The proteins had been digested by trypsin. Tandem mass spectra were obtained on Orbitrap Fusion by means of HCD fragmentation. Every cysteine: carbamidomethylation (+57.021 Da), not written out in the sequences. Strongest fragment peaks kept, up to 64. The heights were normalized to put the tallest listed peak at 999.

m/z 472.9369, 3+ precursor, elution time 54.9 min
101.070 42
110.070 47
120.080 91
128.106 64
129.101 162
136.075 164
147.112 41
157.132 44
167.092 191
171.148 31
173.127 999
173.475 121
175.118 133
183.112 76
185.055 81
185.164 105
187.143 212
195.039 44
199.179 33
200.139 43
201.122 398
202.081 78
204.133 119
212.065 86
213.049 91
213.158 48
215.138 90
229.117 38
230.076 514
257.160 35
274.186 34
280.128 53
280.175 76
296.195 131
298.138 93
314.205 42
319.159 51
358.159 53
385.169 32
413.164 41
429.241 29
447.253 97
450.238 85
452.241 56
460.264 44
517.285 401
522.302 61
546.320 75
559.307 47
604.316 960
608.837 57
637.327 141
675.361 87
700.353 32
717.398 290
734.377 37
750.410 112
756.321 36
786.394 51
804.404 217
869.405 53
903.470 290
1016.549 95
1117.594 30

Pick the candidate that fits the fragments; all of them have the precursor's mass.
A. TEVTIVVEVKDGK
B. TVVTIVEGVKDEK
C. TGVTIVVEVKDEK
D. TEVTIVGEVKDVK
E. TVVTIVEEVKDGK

E, that is, TVVTIVEEVKDGK. The matched b and y ions number 6 for A, 10 for B, 1 for C, 1 for D and 14 for E.

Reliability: 99%
Ions assigned:
147.112 y1 +K
204.133 y2 +G
319.159 y3 +D
447.253 y4 +K
546.320 y5 +V
675.361 y6 +E
804.404 y7 +E
903.470 y8 +V
452.241 y8^2
1016.549 y9 +I
1117.594 y10 +T
559.307 y10^2
608.837 y11^2 +V
201.122 b2 +TV
129.101 y1-18
429.241 y4-18
786.394 y7-18
183.112 b2-18
173.127 a2
296.195 internal VTI-18
314.205 internal VTI
358.159 internal VEE